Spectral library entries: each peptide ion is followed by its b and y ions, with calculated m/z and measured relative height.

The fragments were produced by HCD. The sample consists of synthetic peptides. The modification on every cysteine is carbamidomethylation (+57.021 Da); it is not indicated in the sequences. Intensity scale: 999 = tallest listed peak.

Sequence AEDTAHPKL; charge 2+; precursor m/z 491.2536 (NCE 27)
```text
[132.102, 30] (y1)
[201.087, 460] (b2)
[260.197, 40] (y2)
[316.114, 110] (b3)
[333.700, 20] (y6 2+)
[357.250, 400] (y3)
[391.214, 140] (y7 2+)
[417.162, 40] (b4)
[425.706, 30] (b8 2+)
[455.735, 170] (y8 2+)
[488.199, 30] (b5)
[494.309, 90] (y4)
[565.346, 110] (y5)
[625.258, 250] (b6)
[666.393, 190] (y6)
[781.420, 999] (y7)
[850.405, 30] (b8)
[910.463, 90] (y8)
```

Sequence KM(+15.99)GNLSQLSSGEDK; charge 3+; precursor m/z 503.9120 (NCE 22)
```text
[147.113, 20] (y1)
[262.140, 40] (y2)
[268.122, 10] (y5 2+)
[280.647, 20] (b5 2+)
[311.638, 90] (y6 2+)
[324.163, 40] (b6 2+)
[368.180, 90] (y7 2+)
[388.192, 170] (b7 2+)
[391.182, 10] (y3)
[432.209, 30] (y8 2+)
[444.734, 190] (b8 2+)
[448.204, 120] (y4)
[475.725, 40] (y9 2+)
[488.250, 110] (b9 2+)
[531.766, 10] (b10 2+)
[535.236, 320] (y5)
[560.286, 120] (b5)
[622.268, 999] (y6)
[647.318, 90] (b6)
[735.352, 340] (y7)
[775.377, 460] (b7)
[863.411, 20] (y8)
[888.461, 40] (b8)
[950.443, 10] (y9)
```

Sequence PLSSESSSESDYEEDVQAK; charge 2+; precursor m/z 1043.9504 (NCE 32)
```text
[147.113, 190] (y1)
[211.144, 999] (b2)
[218.150, 380] (y2)
[298.176, 849] (b3)
[346.208, 509] (y3)
[385.208, 250] (b4)
[445.277, 669] (y4)
[514.251, 360] (b5)
[560.304, 519] (y5)
[601.283, 200] (b6)
[688.315, 120] (b7)
[689.346, 390] (y6)
[818.389, 430] (y7)
[904.389, 170] (b9)
[981.452, 490] (y8)
[991.421, 100] (b10)
[1096.479, 340] (y9)
[1106.448, 320] (b11)
[1183.511, 719] (y10)
[1269.512, 90] (b12)
[1312.554, 380] (y11)
[1398.554, 90] (b13)
[1399.586, 609] (y12)
[1486.618, 619] (y13)
[1527.597, 50] (b14)
[1573.650, 689] (y14)
[1642.624, 250] (b15)
[1702.693, 170] (y15)
[1741.692, 50] (b16)
[1789.725, 260] (y16)
[1876.757, 529] (y17)
```

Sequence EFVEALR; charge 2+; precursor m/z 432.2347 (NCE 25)
```text
[175.119, 160] (y1)
[277.118, 110] (b2)
[288.203, 150] (y2)
[294.179, 180] (y5 2+)
[359.240, 480] (y3)
[367.713, 20] (y6 2+)
[488.283, 999] (y4)
[587.351, 569] (y5)
[734.420, 20] (y6)
```

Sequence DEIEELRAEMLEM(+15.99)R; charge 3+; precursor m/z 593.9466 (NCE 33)
```text
[175.119, 110] (y1)
[245.077, 769] (b2)
[322.154, 110] (y2)
[358.161, 60] (b3)
[451.197, 50] (y3)
[526.255, 10] (y8 2+)
[564.281, 60] (y4)
[582.797, 240] (y9 2+)
[647.318, 350] (y10 2+)
[695.321, 60] (y5)
[711.839, 999] (y11 2+)
[768.381, 789] (y12 2+)
[895.401, 40] (y7)
```

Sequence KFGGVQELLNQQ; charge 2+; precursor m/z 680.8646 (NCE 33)
```text
[147.076, 999] (y1)
[275.135, 200] (y2)
[276.171, 50] (b2)
[309.174, 30] (b6 2+)
[333.192, 90] (b3)
[373.695, 70] (b7 2+)
[389.178, 160] (y3)
[390.214, 20] (b4)
[430.237, 30] (b8 2+)
[489.282, 160] (b5)
[502.262, 40] (y4)
[607.830, 50] (b11 2+)
[615.346, 20] (y5)
[617.341, 140] (b6)
[746.383, 360] (b7)
[859.467, 440] (b8)
[972.551, 290] (b9)
[1086.594, 170] (b10)
[1214.653, 60] (b11)
```

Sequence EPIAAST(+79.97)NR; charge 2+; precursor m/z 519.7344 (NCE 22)
```text
[175.119, 50] (y1)
[227.103, 20] (b2)
[289.162, 140] (y2)
[314.626, 20] (y5 2+)
[340.187, 30] (b3)
[350.145, 120] (y6 2+)
[406.687, 420] (y7 2+)
[411.224, 50] (b4)
[455.213, 100] (y8 2+)
[470.176, 100] (y3)
[482.261, 40] (b5)
[557.208, 989] (y4)
[628.245, 999] (y5)
[699.282, 859] (y6)
[812.366, 200] (y7)
```

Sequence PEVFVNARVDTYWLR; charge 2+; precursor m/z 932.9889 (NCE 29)
```text
[175.119, 400] (y1)
[227.103, 400] (b2)
[326.171, 200] (b3)
[738.393, 999] (y5)
[819.941, 999] (y13 2+)
[1127.584, 999] (b10)
```

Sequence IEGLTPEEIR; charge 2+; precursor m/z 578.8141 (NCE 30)
```text
[175.119, 40] (y1)
[243.134, 380] (b2)
[288.203, 70] (y2)
[300.155, 310] (b3)
[322.174, 60] (y5 2+)
[372.698, 40] (y6 2+)
[413.239, 30] (b4)
[417.246, 30] (y3)
[514.287, 30] (b5)
[546.288, 20] (y4)
[643.341, 719] (y5)
[744.389, 480] (y6)
[857.473, 70] (y7)
[914.494, 999] (y8)
[1043.537, 230] (y9)
```

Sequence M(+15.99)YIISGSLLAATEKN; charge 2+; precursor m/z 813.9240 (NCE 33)
```text
[133.061, 40] (y1)
[261.156, 260] (y2)
[311.106, 190] (b2)
[390.198, 100] (y3)
[424.190, 999] (b3)
[491.246, 230] (y4)
[537.274, 80] (b4)
[562.283, 310] (y5)
[633.320, 300] (y6)
[746.404, 180] (y7)
[768.360, 40] (b7)
[859.488, 60] (y8)
[881.444, 40] (b8)
[946.520, 70] (y9)
[1003.542, 250] (y10)
[1090.574, 699] (y11)
[1203.658, 230] (y12)
```

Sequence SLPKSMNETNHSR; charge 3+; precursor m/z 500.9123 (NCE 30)
```text
[175.119, 40] (y1)
[200.109, 30] (y3 2+)
[201.123, 140] (b2)
[257.130, 20] (y4 2+)
[262.151, 60] (y2)
[307.654, 40] (y5 2+)
[372.175, 20] (y6 2+)
[399.210, 90] (y3)
[429.197, 40] (y7 2+)
[444.218, 20] (b8 2+)
[494.717, 20] (y8 2+)
[513.253, 140] (y4)
[538.233, 280] (y9 2+)
[602.280, 250] (y10 2+)
[614.300, 120] (y5)
[620.293, 10] (b11 2+)
[650.807, 999] (y11 2+)
[743.343, 50] (y6)
[857.386, 70] (y7)
[988.427, 40] (y8)
[1075.458, 190] (y9)
```

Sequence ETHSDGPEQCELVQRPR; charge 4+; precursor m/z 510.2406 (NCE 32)
```text
[175.119, 110] (y1)
[272.172, 130] (y2)
[328.204, 90] (y5 2+)
[362.648, 50] (b7 2+)
[384.746, 190] (y6 2+)
[449.267, 290] (y7 2+)
[471.242, 30] (y11 3+)
[529.282, 999] (y8 2+)
[570.215, 20] (b5)
[593.311, 739] (y9 2+)
[627.237, 420] (b6)
[657.833, 240] (y10 2+)
[853.332, 80] (b8)
```

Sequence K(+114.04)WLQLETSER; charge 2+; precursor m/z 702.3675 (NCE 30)
```text
[175.119, 60] (y1)
[304.162, 20] (y2)
[391.194, 60] (y3)
[429.224, 200] (b2)
[492.241, 140] (y4)
[542.309, 240] (b3)
[581.299, 10] (y9 2+)
[621.284, 210] (y5)
[670.367, 60] (b4)
[734.368, 320] (y6)
[783.451, 50] (b5)
[862.427, 500] (y7)
[912.494, 30] (b6)
[975.511, 999] (y8)
[1013.541, 10] (b7)
[1161.590, 250] (y9)
```

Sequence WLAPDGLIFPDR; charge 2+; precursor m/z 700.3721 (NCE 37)
```text
[175.119, 549] (y1)
[290.146, 20] (y2)
[300.171, 739] (b2)
[371.208, 170] (b3)
[387.199, 340] (y3)
[515.272, 80] (y9 2+)
[534.267, 470] (y4)
[550.790, 20] (y10 2+)
[647.351, 440] (y5)
[760.435, 80] (y6)
[817.457, 999] (y7)
[932.484, 310] (y8)
[1029.536, 959] (y9)
[1100.573, 569] (y10)
[1213.658, 110] (y11)
```